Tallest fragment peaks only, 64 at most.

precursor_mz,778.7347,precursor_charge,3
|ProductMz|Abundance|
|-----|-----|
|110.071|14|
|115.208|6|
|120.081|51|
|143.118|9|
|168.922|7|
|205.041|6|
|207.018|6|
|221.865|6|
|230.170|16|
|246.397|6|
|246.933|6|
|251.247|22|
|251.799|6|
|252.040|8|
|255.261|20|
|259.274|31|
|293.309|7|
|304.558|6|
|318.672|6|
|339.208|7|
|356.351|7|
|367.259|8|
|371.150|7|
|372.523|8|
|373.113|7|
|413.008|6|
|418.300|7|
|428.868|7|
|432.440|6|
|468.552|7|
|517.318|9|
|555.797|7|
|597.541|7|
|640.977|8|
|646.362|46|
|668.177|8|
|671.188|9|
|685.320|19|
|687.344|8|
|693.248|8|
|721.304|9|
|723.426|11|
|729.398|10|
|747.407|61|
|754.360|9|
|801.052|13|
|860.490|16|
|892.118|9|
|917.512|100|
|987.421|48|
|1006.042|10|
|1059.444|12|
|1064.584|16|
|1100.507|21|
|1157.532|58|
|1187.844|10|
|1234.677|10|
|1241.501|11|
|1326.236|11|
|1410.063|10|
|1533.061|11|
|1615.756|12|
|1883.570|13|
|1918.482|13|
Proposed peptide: (tmt)-SSLETLGFIGLGNMGNHMAR
Estimated confidence: 99%
Modified residues: a TMT 6/10/11-plex tag on the N-terminus
Formula: C97[13C]4H165N28[15N]O30S2
Error: -0.0 ppm
Matched intensity: 52%
Bond coverage: 10 of 19
Protein match: 3-hydroxyisobutyrate dehydrogenase (MGAL_10B085375, A0A8B6EHW7)
Precursor neutral mass: 2333.182 Da
Specificity: one end was not made by the enzyme
Order not shown by the fragments: S1-L3, G12-M14, G15-R20
Annotated peaks: 917.51: b_7 | 747.41: b_5 | 1157.53: y_11 | 120.08: immonium F | 987.42: y_9 | 646.36: b_4 | 1100.51: y_10 | 685.32: y_6 | 230.17: tag ion | 860.49: b_6 | 1064.58: b_8 | 110.07: immonium H | 1234.68: b_10 | 729.40: b_5-H2O | 517.32: b_3

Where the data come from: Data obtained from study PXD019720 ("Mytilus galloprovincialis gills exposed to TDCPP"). Organism: Mytilus galloprovincialis. Experimental condition: run type: fraction series; material: gills; mixed conditions: control, solvent control (acetone) and TDCPP 10 µg/L at 7 and 28 days; extract: high pH reversed-phase peptide fraction; fraction: fraction 8. Cleavage enzyme: trypsin. Acquired on LTQ Orbitrap Elite.